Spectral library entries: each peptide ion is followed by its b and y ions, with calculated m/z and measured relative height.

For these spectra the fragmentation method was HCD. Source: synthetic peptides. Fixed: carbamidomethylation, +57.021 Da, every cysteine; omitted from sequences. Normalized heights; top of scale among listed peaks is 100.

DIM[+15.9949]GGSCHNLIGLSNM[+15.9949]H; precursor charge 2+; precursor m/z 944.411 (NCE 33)
156.077 100 y1
229.118 15 b2
303.112 18 y2
376.154 9 b3
417.155 17 y3
490.197 2 b5
504.187 29 y4
551.226 2 b10^2
576.285 2 y10^2
577.229 2 b6
617.271 5 y5
636.279 3 b12^2
656.300 4 y11^2
674.293 43 y6
728.327 2 y13^2
756.838 7 y14^2
787.377 12 y7
830.355 5 y15^2
874.318 7 b8
900.461 4 y8
988.361 12 b9
1014.504 3 y9
1101.445 14 b10
1151.563 6 y10
1214.529 12 b11
1271.551 4 b12
1384.635 3 b13

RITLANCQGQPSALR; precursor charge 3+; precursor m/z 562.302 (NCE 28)
175.119 4 y1
270.192 3 b2
272.166 19 y5^2
278.184 3 b5^2
288.203 2 y2
335.206 7 b6^2
359.240 2 y3
371.240 6 b3
415.221 12 b7^2
446.272 5 y4
479.250 3 b8^2
484.324 15 b4
507.761 11 b9^2
508.751 4 y9^2
543.325 100 y5
555.361 27 b5
571.790 2 b10^2
669.404 27 b6
671.383 8 y6
728.405 34 y7
829.435 9 b7
856.464 7 y8
957.493 4 b8
1014.515 5 b9
1016.494 2 y9
1142.573 6 b10

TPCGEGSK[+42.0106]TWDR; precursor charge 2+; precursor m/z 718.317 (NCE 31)
175.119 17 y1
199.108 12 b2
290.146 6 y2
359.138 4 b3
416.160 6 b4
476.225 10 y3
545.202 6 b5
577.273 16 y4
619.267 16 y10^2
667.793 100 y11^2
747.378 10 y5
834.410 12 y6
859.361 2 b8
891.432 53 y7
1020.474 18 y8
1077.496 71 y9
1237.527 62 y10
1261.515 2 b11
1334.579 3 y11

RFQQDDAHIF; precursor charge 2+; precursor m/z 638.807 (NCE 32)
166.086 6 y1
279.170 5 y2
304.177 1 b2
395.678 2 b6^2
416.229 3 y3
432.235 3 b3
487.266 3 y4
499.726 58 b8^2
556.268 6 b9^2
560.294 2 b4
675.321 7 b5
790.348 45 b6
861.385 100 b7
998.444 18 b8

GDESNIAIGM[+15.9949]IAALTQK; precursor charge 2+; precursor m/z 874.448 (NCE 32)
147.113 8 y1
173.056 10 b2
275.171 9 y2
302.098 14 b3
376.219 47 y3
389.130 8 b4
489.303 29 y4
503.173 11 b5
560.340 31 y5
616.257 29 b6
631.377 29 y6
687.294 26 b7
744.461 13 y7
800.378 13 b8
857.400 1 b9
891.497 12 y8
948.518 100 y9
1004.435 2 b10
1061.602 52 y10
1132.639 93 y11
1245.724 12 y12
1359.766 5 y13

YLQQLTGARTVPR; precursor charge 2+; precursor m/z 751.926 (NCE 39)
175.119 100 y1
272.172 65 y2
277.155 46 b2
371.240 12 y3
378.727 12 y7^2
405.213 51 b3
429.251 13 y8^2
472.288 25 y4
533.272 10 b4
549.823 15 y10^2
613.852 23 y11^2
670.394 19 y12^2
756.448 12 y7
857.495 20 y8
970.579 12 y9
1098.638 13 y10
1132.611 10 b10

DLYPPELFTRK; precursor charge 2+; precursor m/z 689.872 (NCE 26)
229.118 10 b2
392.182 5 b3
445.758 4 y7^2
489.234 1 b4
494.285 100 y8^2
575.816 13 y9^2
632.358 1 y10^2
664.414 1 y5
890.509 8 y7
987.562 23 y8
1150.625 1 y9

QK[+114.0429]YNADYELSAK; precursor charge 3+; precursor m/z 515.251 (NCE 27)
147.113 14 y1
209.637 1 y4^2
218.150 17 y2
305.182 43 y3
324.659 3 b4^2
355.690 21 y6^2
360.177 5 b5^2
371.204 6 b2
413.203 2 y7^2
417.691 9 b6^2
418.266 79 y4
499.222 2 b7^2
534.267 7 b3
547.309 85 y5
563.744 1 b8^2
648.310 8 b4
708.344 2 y11^2
710.372 100 y6
719.347 6 b5
825.399 57 y7
834.374 14 b6
896.436 10 y8
997.437 2 b7
1010.479 2 y9
1126.480 1 b8

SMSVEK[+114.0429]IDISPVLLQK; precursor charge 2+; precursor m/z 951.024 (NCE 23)
147.113 17 y1
275.171 20 y2
388.255 30 y3
501.340 23 y4
534.223 10 b5
697.461 34 y6
748.938 31 y12^2
757.400 8 b13^2
776.361 40 b6
784.493 88 y7
798.472 17 y13^2
841.988 42 y14^2
889.445 70 b7
897.577 28 y8
1004.472 24 b8
1012.604 100 y9
1117.556 40 b9
1125.688 62 y10
1204.588 26 b10
1367.826 18 y11
1400.709 10 b12
1496.868 13 y12
1513.793 10 b13
1626.877 9 b14